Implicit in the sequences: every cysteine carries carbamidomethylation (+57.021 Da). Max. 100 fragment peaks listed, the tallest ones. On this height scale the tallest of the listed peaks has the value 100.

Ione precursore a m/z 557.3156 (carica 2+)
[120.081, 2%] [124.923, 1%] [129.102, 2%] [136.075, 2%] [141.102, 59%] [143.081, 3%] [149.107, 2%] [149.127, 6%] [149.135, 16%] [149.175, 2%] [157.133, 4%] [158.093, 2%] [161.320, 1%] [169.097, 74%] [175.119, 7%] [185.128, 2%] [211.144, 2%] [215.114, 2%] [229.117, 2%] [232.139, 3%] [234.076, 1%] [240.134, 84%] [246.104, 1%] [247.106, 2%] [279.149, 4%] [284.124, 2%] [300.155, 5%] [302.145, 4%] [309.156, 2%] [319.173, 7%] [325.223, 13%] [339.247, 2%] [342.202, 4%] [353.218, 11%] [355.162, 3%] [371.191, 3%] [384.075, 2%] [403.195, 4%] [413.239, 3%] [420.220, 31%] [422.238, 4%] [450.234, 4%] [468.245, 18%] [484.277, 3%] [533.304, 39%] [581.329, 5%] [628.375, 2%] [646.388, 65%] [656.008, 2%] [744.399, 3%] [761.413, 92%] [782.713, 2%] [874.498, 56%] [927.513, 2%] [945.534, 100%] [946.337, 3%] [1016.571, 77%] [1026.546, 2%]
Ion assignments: [(175.119, "y1"), (232.139, "y2"), (319.173, "y3"), (420.220, "y4"), (533.304, "y5"), (646.388, "y6"), (761.413, "y7"), (874.498, "y8"), (945.534, "y9"), (1016.571, "y10"), (169.097, "b2"), (240.134, "b3"), (353.218, "b4"), (468.245, "b5"), (581.329, "b6"), (158.093, "y1-NH3"), (215.114, "y2-NH3"), (302.145, "y3-NH3"), (403.195, "y4-NH3"), (628.375, "y6-H2O"), (450.234, "b5-H2O"), (141.102, "a2"), (325.223, "a4"), (143.081, "AA internal"), (157.133, "AL-CO internal"), (185.128, "AL internal"), (229.117, "LD internal"), (300.155, "ALD internal"), (342.202, "LDL internal"), (371.191, "AALD internal"), (413.239, "ALDL internal")]
Sequence: PAALDLITSGR - 0.99
Intensity explained: 91% | Cleavages seen: 10 of 10 | From protein: Peroxisomal bifunctional enzyme (EHHADH, Q08426) | Observed mass: 1112.617 Da | Peptide ends: one end was not made by the enzyme | Order not shown by the fragments: none

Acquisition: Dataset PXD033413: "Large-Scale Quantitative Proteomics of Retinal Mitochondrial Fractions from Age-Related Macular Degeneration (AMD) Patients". The sample was prepared from Homo sapiens. Experimental condition: material: retinal pigment epithelium, organelle-enriched fraction; clinical group: no AMD (Minnesota Grading System stage 1). The enzyme used for digestion was trypsin. Mass spectrometer: Orbitrap Fusion Lumos.